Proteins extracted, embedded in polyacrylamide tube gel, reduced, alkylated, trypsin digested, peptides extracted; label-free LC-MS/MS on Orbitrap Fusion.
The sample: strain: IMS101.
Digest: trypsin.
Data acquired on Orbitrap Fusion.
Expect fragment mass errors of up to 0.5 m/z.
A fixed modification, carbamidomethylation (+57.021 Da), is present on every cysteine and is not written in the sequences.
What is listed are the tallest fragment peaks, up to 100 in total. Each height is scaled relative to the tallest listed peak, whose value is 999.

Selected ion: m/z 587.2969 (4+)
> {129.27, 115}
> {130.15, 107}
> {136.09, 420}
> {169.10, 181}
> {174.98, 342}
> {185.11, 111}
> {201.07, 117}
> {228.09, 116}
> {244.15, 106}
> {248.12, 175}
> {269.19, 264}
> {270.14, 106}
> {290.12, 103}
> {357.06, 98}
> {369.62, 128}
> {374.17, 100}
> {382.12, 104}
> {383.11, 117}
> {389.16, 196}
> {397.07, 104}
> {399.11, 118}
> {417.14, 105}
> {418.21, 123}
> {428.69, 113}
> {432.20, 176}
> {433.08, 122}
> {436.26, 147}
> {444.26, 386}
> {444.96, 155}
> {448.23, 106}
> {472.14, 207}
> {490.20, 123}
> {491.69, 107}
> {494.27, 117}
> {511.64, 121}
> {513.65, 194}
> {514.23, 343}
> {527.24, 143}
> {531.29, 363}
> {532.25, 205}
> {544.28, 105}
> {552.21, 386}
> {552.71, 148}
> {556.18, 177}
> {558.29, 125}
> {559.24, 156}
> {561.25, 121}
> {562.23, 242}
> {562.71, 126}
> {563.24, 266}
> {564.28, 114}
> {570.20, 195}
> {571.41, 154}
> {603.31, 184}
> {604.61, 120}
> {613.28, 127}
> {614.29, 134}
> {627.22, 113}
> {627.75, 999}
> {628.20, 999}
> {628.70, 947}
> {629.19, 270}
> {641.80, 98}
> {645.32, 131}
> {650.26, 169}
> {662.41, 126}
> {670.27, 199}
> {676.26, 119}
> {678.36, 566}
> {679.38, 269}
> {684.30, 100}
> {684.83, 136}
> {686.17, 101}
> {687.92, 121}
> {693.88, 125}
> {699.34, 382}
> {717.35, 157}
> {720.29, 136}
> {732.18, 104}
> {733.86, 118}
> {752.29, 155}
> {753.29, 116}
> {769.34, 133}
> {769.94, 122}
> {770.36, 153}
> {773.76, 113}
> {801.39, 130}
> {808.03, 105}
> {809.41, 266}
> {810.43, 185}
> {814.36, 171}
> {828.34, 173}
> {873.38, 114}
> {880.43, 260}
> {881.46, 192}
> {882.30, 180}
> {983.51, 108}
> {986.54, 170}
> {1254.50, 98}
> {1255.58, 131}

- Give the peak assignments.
  Y immonium = 136.09; y2 = 248.12; b2 = 269.19; b3 = 382.12; b7(2+) = 432.20; y4 = 444.26; b8(2+) or y5-NH3 = 514.23; y5 = 531.29; b10(2+) = 627.75; y6 = 678.36; y6+i = 679.38; b11(2+) = 684.30; b13(2+) = 769.34; y7 = 809.41; y8 = 880.43; b10 = 1254.50

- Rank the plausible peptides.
  1. MHIESHQYLDLVAMFSPVTK [near certain, 99%]

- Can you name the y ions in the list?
  y2, y4, y5, y6, y7 and y8.